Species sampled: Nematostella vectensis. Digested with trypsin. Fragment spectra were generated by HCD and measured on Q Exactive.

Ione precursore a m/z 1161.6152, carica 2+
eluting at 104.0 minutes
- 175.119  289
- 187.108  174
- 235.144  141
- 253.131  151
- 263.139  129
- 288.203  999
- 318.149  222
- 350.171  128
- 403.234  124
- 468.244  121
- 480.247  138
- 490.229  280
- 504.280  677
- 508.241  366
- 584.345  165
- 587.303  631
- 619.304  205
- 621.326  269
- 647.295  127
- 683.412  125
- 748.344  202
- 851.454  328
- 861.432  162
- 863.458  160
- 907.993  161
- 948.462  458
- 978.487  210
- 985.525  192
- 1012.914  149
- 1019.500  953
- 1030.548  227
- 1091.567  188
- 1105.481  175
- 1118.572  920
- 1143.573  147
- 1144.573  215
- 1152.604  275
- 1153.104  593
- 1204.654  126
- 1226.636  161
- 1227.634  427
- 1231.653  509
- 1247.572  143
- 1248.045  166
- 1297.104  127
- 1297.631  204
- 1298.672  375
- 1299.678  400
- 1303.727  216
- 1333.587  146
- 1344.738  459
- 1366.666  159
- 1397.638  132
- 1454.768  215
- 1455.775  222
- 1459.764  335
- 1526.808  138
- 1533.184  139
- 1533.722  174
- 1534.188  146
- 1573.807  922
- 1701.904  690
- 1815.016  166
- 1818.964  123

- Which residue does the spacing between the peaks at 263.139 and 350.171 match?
  Observed 87.032, residue mass 87.032, matched to serine (S).

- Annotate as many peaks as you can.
  y1+ +R at 175.119 | y2+ +I at 288.203 | y4+ +SE at 504.280 | y5+ +D at 619.304 | y6+ +E at 748.344 | y7+ +L at 861.432 | y8+ +S at 948.462 | y9+ +A at 1019.500 | y10+ +V at 1118.572 | y11+ +L at 1231.653 | y12+ +L at 1344.738 | y13+ +D at 1459.764 | y14+ +N at 1573.807 | y15+ +K at 1701.904 | y15++ at 851.454 | y16++ +I at 907.993 | y19++ +SSA at 1030.548 | b2+ +VY at 263.139 | b3+ +S at 350.171 | b5+ +SA at 508.241 | b6+ +I at 621.326 | b8+ +KN at 863.458 | b9+ +D at 978.487 | b10+ +L at 1091.567 | b11+ +L at 1204.654 | b12+ +V at 1303.727 | b17+ at 1818.964 | b5-H2O+ at 490.229 | a2+ at 235.144 | a5+ at 480.247 | prec-H2O++ at 1152.604 | prec-NH3++ at 1153.104

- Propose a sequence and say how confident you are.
  1. VYSSAIKNDLLVASLEDSEIR: very strong, 99%

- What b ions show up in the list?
  b2, b3, b5, b6, b8, b9, b10, b11, b12 and b17.

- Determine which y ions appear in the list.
  y1, y2, y4, y5, y6, y7, y8, y9, y10, y11, y12, y13, y14, y15, y16 and y19.